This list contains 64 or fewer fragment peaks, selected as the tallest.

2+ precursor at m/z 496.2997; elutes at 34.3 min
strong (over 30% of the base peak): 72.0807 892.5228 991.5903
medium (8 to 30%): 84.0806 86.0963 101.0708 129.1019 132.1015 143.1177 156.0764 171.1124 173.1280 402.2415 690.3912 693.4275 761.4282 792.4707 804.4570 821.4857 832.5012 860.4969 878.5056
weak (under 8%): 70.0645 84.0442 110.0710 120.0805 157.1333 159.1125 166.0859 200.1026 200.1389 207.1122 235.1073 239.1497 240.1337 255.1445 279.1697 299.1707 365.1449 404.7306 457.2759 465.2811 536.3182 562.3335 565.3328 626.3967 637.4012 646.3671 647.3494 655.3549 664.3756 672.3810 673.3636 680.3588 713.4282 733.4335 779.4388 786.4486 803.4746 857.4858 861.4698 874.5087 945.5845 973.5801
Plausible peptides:
- VAQKKASFL (99%)
Modifications: none
Precursor mass error: -1.4 ppm
Protein: Large ribosomal subunit protein uL18 (RPL5, P46777)
Organism: Homo sapiens
Precursor neutral mass: 990.585 Da
Order not fixed by the main ion series: K5-A6
Explained peaks: imm. V at 72.0807, imm. Q-NH3 at 84.0442, imm. K-NH3 at 84.0806, imm. L/I at 86.0963, imm. Q at 101.0708, imm. F at 120.0805, y1 at 132.1015, a2 at 143.1177, b2 at 171.1124, AQ internal at 200.1026, KA internal at 200.1389, SF-CO internal at 207.1122, SF internal at 235.1073, y2 at 279.1697, b3 at 299.1707, y7-H2O²⁺ at 402.2415, y5 at 565.3328, b6 at 626.3967, y6 at 693.4275, b7 at 713.4282, y7-H2O at 803.4746, y7-NH3 at 804.4570, y7 at 821.4857, a8 at 832.5012, b8 at 860.4969, y8-H2O at 874.5087, y8 at 892.5228, precursor at 991.5903
Probable second peptide in the scan: SLKQAPLVH/2 at m/z 496.80, with y1 at 156.0764, y2 at 255.1445, b4 at 457.2759, y4 at 465.2811, y5 at 536.3182, y6 at 664.3756, y7 at 792.4707

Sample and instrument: Species listed for the study: Homo sapiens and Human immunodeficiency virus 1. Experimental condition: strain: CD4.221-C*12:02; material: B lymphoblastoid cells; treatment: HIV-1 NL4-3 infection; genotype: virus wild type; time: 3 days post infection; extract: HLA class I peptides (W6/32 immunoprecipitation); fraction: odd fraction pool. Undigested sample; no protease applied. Instrument | Q Exactive HF.